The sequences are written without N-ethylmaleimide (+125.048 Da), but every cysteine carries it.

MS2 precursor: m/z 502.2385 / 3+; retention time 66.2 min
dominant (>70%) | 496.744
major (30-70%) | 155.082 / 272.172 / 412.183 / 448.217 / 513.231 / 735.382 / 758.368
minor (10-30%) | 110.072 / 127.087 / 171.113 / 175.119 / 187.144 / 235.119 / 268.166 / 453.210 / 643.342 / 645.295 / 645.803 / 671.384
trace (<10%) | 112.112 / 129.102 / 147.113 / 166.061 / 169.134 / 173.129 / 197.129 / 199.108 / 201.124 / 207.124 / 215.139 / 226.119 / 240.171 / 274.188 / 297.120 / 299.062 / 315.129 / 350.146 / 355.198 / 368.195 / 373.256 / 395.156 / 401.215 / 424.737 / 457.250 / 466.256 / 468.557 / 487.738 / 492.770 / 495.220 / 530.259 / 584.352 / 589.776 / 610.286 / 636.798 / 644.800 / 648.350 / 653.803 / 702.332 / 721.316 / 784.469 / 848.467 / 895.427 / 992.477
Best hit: TPQADPHDLEEPR (prob. 0.99)
Mods: none
Chemical formula: C63H97N19O24
Bond coverage: 11 of 12
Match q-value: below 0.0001
Protein: Uncharacterized protein DmX (Rbcn-3A, Q24593)
Residues: 1037-1049
Protein's organism: Drosophila melanogaster
Residues whose order the peaks leave open: A4-D5
Peak assignments:
175.119 y1
272.172 y2
401.215 y3
530.259 y4
643.342 y5
758.368 y6
895.427 y7
448.217 y7^2
992.477 y8
496.744 y8^2
589.776 y10^2
653.803 y11^2
702.332 y12^2
468.557 y12^3
199.108 b2
513.231 b5
610.286 b6
487.738 y8-H2O^2
644.800 y11-H2O^2
645.295 y11-NH3^2
495.220 b5-H2O
171.113 a2
207.124 int. PH-CO
226.119 int. PQ
235.119 int. PH
315.129 int. QAD
350.146 int. DPH
412.183 int. PQAD
721.316 int. PHDLEE
110.072 imm(H)

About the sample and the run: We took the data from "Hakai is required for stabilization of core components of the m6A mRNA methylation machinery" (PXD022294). The sample was taken from Drosophila melanogaster. Experimental condition: strain: S2R+; material: cells; genotype: control knockdown (lacZ dsRNA). Proteins were subjected to digestion with trypsin. Spectra from Q Exactive Plus, fragmentation method HCD.